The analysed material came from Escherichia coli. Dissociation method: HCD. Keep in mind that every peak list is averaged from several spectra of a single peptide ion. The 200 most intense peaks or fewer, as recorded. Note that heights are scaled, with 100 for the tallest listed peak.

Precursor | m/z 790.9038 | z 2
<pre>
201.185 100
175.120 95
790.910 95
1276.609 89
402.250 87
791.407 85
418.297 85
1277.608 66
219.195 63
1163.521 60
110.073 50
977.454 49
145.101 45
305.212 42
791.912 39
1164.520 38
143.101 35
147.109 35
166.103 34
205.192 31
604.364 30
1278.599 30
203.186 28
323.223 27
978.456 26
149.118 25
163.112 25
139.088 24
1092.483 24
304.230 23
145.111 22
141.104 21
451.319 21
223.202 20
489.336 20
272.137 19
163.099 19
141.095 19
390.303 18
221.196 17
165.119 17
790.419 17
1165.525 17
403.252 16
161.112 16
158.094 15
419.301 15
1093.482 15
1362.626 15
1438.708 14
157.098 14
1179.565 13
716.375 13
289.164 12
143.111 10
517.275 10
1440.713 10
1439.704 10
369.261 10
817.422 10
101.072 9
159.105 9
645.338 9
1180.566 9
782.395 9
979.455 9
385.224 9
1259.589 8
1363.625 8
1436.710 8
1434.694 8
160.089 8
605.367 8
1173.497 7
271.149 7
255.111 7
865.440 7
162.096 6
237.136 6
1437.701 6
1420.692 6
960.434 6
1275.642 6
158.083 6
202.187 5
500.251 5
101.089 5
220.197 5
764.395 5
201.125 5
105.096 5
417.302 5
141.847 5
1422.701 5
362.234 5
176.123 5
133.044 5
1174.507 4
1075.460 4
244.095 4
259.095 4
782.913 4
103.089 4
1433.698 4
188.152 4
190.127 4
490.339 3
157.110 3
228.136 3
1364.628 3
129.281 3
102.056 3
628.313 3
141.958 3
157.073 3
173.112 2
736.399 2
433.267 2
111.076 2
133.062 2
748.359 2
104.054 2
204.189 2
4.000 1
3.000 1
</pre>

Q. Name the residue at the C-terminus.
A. The residue is arginine (R).

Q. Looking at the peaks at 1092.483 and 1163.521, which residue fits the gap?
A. Subtraction gives 71.038, which matches the residue mass of alanine (A) (71.037).

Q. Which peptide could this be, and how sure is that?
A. [iTRAQ8plex]-LADC[Carbamidomethyl]TAQDLNR (near certain, 99%)

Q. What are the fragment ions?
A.
m/z 101.072: Q immonium
m/z 133.044: C(cam) immonium
m/z 157.110: y1-H2O
m/z 158.094: y1-NH3
m/z 175.120: y1
m/z 176.123: y1 M+1
m/z 271.149: y2-H2O
m/z 272.137: y2-NH3
m/z 289.164: y2
m/z 305.212: whole tag
m/z 385.224: y3-NH3
m/z 390.303: a1
m/z 402.250: y3
m/z 403.252: y3 M+1
m/z 418.297: b1
m/z 419.301: b1 M+1
m/z 489.336: b2
m/z 490.339: b2 M+1
m/z 500.251: y4-NH3
m/z 517.275: y4
m/z 604.364: b3
m/z 605.367: b3 M+1
m/z 628.313: y5-NH3
m/z 645.338: y5
m/z 716.375: y6
m/z 736.399: a4
m/z 764.395: b4
m/z 782.395: prec-NH3++
m/z 790.910: prec++
m/z 791.407: prec++ M+1
m/z 791.912: prec++ M+2
m/z 817.422: y7
m/z 865.440: b5
m/z 960.434: y8-NH3
m/z 977.454: y8
m/z 978.456: y8 M+1
m/z 979.455: y8 M+2
m/z 1075.460: y9-NH3
m/z 1092.483: y9
m/z 1093.482: y9 M+1
m/z 1163.521: y10
m/z 1164.520: y10 M+1
m/z 1165.525: y10 M+2
m/z 1179.565: b8
m/z 1180.566: b8 M+1
m/z 1275.642: b9-NH3

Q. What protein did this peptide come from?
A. DNA topoisomerase 4 subunit B (parE, P20083), residues 401 to 411.

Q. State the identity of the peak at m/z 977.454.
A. The ion observed at m/z 977.454 is y8. It represents the last 8 residues (CTAQDLNR), charge 1+.